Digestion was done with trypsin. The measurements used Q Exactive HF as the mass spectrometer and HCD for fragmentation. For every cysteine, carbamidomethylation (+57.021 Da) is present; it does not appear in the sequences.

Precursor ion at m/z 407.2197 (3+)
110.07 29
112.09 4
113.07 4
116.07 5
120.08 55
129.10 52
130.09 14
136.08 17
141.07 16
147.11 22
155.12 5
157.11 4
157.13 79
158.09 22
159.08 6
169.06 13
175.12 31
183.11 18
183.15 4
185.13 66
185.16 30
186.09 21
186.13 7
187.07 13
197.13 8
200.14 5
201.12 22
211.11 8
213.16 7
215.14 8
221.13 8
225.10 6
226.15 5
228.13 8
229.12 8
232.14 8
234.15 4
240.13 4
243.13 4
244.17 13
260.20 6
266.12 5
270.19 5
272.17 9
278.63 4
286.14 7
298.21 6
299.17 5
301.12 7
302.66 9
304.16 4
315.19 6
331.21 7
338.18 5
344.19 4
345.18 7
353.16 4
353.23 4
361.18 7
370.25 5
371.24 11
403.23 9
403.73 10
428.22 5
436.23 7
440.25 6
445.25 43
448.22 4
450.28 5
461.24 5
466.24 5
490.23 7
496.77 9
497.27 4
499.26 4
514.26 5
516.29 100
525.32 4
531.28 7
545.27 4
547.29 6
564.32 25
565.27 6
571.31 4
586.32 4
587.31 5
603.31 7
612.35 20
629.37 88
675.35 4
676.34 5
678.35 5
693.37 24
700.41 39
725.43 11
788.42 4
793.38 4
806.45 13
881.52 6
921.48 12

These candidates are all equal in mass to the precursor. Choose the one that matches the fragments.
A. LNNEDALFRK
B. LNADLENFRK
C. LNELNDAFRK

B, that is, LNADLENFRK. The b and y ions that match come to 4 for A, 10 for B and 4 for C.

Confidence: almost certain, 99%
Interpreted peaks:
112.09  imm. R-NH3
120.08  imm. F
129.10  y(1)-H2O
130.09  y(1)-NH3
147.11  y(1)
200.14  a(2)
211.11  b(2)-NH3
228.13  b(2)
299.17  b(3)
338.18  y(5)-H2O^2
403.73  y(6)^2
450.28  y(3)
461.24  y(7)^2
545.27  y(9)-NH3^2
547.29  y(4)-NH3
564.32  y(4)
675.35  y(5)-H2O
676.34  y(5)-NH3
693.37  y(5)
806.45  y(6)
921.48  y(7)